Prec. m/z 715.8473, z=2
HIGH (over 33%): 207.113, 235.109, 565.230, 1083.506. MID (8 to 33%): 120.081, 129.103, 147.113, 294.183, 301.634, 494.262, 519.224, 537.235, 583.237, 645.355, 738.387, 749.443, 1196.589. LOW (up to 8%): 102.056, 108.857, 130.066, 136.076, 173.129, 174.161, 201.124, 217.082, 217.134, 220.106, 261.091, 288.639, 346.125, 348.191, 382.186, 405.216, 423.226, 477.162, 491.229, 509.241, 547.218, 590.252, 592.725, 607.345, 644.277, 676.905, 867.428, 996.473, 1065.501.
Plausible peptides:
- SFLSEEMIAEFK (prob. 0.99)
Intensity explained: 62%
Bonds covered: 10 of 11
Neutral mass: 1429.680 Da
Stretches of unproven order: S1-F2
Annotated peaks:
a2 207.113
b2 235.109
y9 1083.506
immonium F 120.081
y10 1196.589
y2 294.183
y4 494.262
y6 738.387
y1-H2O 129.103
y1 147.113
int SEE 346.125
y3-H2O 405.216
y8 996.473
int LS 201.124
y3 423.226
y7 867.428
y5 607.345
y9-H2O 1065.501
int SEEM 477.162
b3 348.191
immonium E 102.056
int EM 261.091
int LS-CO 173.129
int SE 217.082

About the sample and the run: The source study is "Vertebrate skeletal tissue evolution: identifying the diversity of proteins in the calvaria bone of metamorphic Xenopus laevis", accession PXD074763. Source species: Xenopus laevis. Conditions of this sample: material: calvaria bone (frontoparietal); time: stage NF60 (metamorphic tadpole). The protease here was trypsin. These spectra were measured on Q Exactive HF-X. Charge deconvolution was applied to those fragments whose charge was readable.